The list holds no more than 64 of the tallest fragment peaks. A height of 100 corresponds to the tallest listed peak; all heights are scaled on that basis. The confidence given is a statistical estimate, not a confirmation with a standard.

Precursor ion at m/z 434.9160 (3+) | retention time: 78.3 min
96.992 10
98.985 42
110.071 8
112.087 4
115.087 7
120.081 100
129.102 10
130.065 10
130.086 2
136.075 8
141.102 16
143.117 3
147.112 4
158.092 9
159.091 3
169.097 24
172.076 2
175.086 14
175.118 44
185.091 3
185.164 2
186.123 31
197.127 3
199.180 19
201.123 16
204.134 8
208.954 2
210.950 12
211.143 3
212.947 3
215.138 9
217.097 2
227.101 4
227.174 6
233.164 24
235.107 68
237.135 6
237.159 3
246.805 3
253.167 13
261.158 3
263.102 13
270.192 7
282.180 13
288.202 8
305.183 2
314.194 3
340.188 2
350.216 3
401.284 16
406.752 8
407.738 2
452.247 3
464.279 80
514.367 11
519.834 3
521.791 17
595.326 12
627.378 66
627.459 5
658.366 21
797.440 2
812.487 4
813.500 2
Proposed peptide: LFDIRPIWSR, probability 99%
Modified residues: none
Formula: C62H95N17O14
Mass error: +1.3 ppm
Source protein: General transcription factor 3C polypeptide 5 (GTF3C5, Q9Y5Q8)
Location: 257-266
Observed mass: 1301.726 Da
Annotation:
112.087: immonium R-NH3
120.081: immonium F
158.092: y1-NH3
159.091: immonium W
175.118: y1
233.164: a2
261.158: b2
407.738: y6 2+
464.279: y7 2+
521.791: y8 2+
595.326: y9 2+
658.366: y5
797.440: y6-NH3

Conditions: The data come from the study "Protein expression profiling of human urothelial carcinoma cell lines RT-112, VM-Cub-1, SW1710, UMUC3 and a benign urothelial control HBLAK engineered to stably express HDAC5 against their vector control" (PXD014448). Organism: Homo sapiens. The protease here was trypsin. Fragmentation: HCD; instrument: Q Exactive.